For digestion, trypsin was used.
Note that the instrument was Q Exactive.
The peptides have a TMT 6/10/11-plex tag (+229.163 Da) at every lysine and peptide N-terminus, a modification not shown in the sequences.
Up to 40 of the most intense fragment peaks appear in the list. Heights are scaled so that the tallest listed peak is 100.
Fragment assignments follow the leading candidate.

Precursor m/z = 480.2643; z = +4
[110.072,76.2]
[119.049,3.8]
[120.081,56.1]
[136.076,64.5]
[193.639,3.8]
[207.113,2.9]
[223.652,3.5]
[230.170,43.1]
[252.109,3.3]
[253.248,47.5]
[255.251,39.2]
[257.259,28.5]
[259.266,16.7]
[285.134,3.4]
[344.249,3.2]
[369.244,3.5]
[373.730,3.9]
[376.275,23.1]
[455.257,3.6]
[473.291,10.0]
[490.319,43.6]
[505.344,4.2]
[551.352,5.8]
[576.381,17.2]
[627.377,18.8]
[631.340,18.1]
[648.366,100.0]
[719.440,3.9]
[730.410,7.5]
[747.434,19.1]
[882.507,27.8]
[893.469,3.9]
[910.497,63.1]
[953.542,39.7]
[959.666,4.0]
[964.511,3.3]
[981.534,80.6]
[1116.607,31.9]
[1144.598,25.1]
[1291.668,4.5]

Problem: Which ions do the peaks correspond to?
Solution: 376.275 [y1 +K] | 490.319 [y2 +N] | 627.377 [y3 +H] | 193.639 [b1++ +R] | 648.366 [b3 +FD] | 747.434 [b4 +V] | 910.497 [b5 +Y] | 981.534 [b6 +A] | 1144.598 [b7 +Y] | 1291.668 [b8 +F] | 473.291 [y2-NH3] | 631.340 [b3-NH3] | 730.410 [b4-NH3] | 893.469 [b5-NH3] | 964.511 [b6-NH3] | 505.344 [a2] | 719.440 [a4] | 882.507 [a5] | 953.542 [a6] | 1116.607 [a7] | 252.109 [internal-HN] | 285.134 [internal-FH] | 110.072 [immonium H] | 120.081 [immonium F] | 136.076 [immonium Y] | 230.170 [intact tag]

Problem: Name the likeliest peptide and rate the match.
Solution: RFDVYAYFHNK - firm, 99%